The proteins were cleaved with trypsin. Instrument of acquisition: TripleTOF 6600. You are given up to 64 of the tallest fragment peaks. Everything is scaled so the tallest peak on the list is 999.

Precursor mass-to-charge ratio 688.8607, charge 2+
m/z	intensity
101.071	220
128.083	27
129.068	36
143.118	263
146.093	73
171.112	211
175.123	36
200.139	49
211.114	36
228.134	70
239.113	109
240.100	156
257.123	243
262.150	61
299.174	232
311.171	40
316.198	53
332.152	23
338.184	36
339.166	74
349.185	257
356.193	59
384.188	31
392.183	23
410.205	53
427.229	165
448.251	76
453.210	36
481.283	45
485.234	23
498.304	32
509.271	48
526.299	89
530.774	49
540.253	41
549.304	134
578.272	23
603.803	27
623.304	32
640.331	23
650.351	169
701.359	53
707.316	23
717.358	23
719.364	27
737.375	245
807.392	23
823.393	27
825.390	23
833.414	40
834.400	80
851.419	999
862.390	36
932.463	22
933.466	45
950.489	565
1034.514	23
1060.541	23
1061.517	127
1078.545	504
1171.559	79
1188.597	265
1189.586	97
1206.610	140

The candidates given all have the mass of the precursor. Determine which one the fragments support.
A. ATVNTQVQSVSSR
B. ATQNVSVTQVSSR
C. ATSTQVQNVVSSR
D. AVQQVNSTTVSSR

(D)
Matching b and y ions: 3 for A, 3 for B, 3 for C and 16 for D.

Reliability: high
Ion assignments: 262.150 (y2), 349.185 (y3), 448.251 (y4), 549.304 (y5), 650.351 (y6), 737.375 (y7), 851.419 (y8), 950.489 (y9), 1078.545 (y10), 1206.610 (y11), 603.803 (y11++), 171.112 (b2), 299.174 (b3), 427.229 (b4), 526.299 (b5), 640.331 (b6), 332.152 (y3-NH3), 719.364 (y7-H2O), 833.414 (y8-H2O), 834.400 (y8-NH3), 932.463 (y9-H2O), 933.466 (y9-NH3), 1060.541 (y10-H2O), 1061.517 (y10-NH3), 530.774 (y10-H2O++), 1188.597 (y11-H2O), 1189.586 (y11-NH3), 410.205 (b4-NH3), 509.271 (b5-NH3), 623.304 (b6-NH3), 143.118 (a2), 498.304 (a5), 200.139 (int. VQ-CO), 228.134 (int. VQ), 257.123 (int. QQ), 356.193 (int. VQQ), 101.071 (Imm-Q)